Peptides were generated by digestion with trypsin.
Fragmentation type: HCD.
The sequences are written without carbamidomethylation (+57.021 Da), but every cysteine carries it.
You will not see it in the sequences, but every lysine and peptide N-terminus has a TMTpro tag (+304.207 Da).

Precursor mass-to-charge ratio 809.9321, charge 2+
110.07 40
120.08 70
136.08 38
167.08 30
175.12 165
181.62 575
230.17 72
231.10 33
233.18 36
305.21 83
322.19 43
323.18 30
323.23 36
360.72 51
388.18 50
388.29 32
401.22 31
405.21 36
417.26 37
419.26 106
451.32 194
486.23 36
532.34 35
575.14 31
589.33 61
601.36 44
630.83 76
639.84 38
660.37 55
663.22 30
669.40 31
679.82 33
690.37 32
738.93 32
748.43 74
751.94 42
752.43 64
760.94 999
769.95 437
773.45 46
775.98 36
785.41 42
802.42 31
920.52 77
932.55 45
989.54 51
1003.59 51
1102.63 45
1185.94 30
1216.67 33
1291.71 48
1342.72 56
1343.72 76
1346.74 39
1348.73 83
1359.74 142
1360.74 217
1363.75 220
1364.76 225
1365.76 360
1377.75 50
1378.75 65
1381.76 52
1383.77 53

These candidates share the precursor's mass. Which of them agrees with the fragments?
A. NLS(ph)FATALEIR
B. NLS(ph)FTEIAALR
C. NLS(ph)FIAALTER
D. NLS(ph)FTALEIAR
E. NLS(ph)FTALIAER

C
b and y ion matches: 6 for A, 5 for B, 8 for C, 6 for D and 6 for E.

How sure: almost certain, 99%
Fragment ions:
- 120.08: imm F
- 175.12: y1
- 305.21: cleaved tag
- 388.18: y3-NH3
- 405.21: y3
- 419.26: b1
- 532.34: b2
- 589.33: y5
- 601.36: b3-H3PO4
- 660.37: y6
- 748.43: b4-H3PO4
- 760.94: prec-H3PO4++
- 773.45: y7
- 920.52: y8
- 932.55: b6-H3PO4
- 989.54: y9-H3PO4
- 1003.59: b7-H3PO4
- 1102.63: y10-H3PO4